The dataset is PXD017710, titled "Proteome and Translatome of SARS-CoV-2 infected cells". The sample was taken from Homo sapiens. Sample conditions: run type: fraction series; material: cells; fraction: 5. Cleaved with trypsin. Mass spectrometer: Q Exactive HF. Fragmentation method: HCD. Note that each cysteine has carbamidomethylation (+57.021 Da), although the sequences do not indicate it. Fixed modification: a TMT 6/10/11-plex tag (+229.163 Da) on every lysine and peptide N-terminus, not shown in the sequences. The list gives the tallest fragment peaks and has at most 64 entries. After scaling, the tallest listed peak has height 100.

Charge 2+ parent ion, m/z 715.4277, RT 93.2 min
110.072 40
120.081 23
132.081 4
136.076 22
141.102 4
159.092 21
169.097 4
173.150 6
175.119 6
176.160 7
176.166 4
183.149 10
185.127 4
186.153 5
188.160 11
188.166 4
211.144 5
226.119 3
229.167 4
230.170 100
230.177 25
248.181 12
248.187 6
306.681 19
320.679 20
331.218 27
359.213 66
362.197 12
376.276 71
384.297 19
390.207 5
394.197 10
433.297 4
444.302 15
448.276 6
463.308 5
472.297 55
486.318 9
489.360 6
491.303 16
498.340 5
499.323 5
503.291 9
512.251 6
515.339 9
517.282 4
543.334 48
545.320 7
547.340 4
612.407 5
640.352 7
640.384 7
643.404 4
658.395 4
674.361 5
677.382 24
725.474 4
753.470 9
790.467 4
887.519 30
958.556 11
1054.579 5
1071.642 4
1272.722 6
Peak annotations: 141.102 [internal AP-CO]; 159.092 [imm W]; 169.097 [internal AP]; 183.149 [internal PI-CO]; 185.127 [internal LA]; 211.144 [internal PI]; 230.170 [whole tag]; 331.218 [a_1]; 359.213 [b_1]; 376.276 [y_1]; 444.302 [a_2]; 472.297 [b_2]; 491.303 [y_2]; 512.251 [internal PIWD]; 515.339 [a_3]; 543.334 [b_3]; 640.384 [b_4]; 677.382 [y_3]; 725.474 [a_5]; 753.470 [b_5]; 790.467 [y_4]; 887.519 [y_5]; 958.556 [y_6]; 1054.579 [b_7]; 1071.642 [y_7]
Interpretation: Q[+0.9840]LAPIWDK
Est. probability: 99%
Formula: C62[13C]8H110N12[15N]2O17; Calculated mass: 1428.8382 Da; Error: +1.8 ppm; Matched intensity: 61%; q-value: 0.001; Protein match: Protein disulfide-isomerase (P4HB, P07237); Protein positions: 402-409; Organism: Homo sapiens; Precursor neutral mass: 1428.841 Da